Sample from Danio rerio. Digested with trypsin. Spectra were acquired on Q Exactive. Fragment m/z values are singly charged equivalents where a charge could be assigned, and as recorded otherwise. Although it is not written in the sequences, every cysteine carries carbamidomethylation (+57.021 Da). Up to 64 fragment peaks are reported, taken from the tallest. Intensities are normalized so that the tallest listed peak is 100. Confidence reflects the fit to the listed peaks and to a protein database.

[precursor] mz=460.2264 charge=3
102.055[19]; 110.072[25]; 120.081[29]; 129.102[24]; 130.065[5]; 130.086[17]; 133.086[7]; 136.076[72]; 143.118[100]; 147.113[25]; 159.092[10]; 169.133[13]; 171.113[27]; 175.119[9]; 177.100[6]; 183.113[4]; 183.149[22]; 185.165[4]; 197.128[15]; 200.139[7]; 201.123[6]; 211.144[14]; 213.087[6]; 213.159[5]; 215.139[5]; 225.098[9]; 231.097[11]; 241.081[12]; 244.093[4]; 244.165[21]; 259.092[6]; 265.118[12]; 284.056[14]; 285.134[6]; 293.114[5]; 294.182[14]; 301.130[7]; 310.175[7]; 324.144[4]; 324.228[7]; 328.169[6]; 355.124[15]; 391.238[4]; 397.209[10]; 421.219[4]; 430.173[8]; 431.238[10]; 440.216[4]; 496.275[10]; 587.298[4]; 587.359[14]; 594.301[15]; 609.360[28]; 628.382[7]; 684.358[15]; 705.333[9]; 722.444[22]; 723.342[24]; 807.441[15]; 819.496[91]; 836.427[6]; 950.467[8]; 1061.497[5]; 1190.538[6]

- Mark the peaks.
  147.113 y1, 294.182 y2, 431.238 y3, 594.301 y4, 723.342 y5, 836.427 y6, 950.467 y7, 171.113 b2, 129.102 y1-H2O, 130.086 y1-NH3, 705.333 y5-H2O, 1061.497 y8-H2O, 1190.538 y9-H2O, 143.118 a2, 231.097 internal EE-CO, 241.081 internal EE-H2O, 244.093 internal EN, 259.092 internal EE, 265.118 internal EY-CO, 285.134 internal HF, 293.114 internal EY, 301.130 internal YH, 430.173 internal EYH, 102.055 immonium E, 110.072 immonium H, 120.081 immonium F, 136.076 immonium Y

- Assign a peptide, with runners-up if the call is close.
  * GLEENIEYHFK [0.99]

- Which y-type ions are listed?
  y1, y2, y3, y4, y5, y6 and y7.

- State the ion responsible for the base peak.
  The annotation at m/z 143.118 is a2, which stands for the first 2 residues (GL), charge 1+, minus CO.

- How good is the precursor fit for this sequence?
  The error is +0.6 ppm relative to the theoretical m/z of 460.2261.

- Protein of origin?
  Titin isoform X1 (ttn.1, A0AC58GHJ4), residues 24632 to 24642.